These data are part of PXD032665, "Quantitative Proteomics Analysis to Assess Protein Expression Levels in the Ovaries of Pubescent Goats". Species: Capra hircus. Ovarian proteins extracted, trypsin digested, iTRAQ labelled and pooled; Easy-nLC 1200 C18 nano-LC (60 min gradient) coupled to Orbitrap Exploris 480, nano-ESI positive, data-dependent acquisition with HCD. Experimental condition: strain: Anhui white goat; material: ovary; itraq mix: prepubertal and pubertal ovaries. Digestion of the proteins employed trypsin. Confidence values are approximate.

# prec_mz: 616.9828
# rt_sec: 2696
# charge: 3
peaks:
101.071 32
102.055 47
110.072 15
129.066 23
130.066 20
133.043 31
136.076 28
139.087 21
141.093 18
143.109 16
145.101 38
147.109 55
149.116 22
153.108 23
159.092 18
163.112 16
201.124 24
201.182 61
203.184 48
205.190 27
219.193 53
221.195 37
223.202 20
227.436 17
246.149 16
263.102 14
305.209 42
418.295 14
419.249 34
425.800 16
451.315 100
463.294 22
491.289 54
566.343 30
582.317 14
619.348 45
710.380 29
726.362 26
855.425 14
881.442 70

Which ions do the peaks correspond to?
101.071 (imm. Q) | 102.055 (imm. E) | 133.043 (imm. C(cam)) | 159.092 (imm. W) | 305.209 (cleaved tag) | 451.315 (y_1) | 463.294 (a_1) | 491.289 (b_1) | 566.343 (y_2) | 619.348 (b_2) | 726.362 (y_3) | 855.425 (y_4) | 881.442 (b_4)

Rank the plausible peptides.
(itraq8)-WQFDIEC(cam)DK(itraq8)
Conf.: confident, 99%

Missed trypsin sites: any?
Zero missed sites.

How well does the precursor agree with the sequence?
With a calculated m/z of 616.9852, the error comes to -3.9 ppm.

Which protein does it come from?
Mitotic spindle assembly checkpoint protein MAD2A (A0A8C2PMB7), residues 96 to 104 (not unique: other genes encoding it, 1).

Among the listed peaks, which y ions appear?
y1, y2, y3 and y4.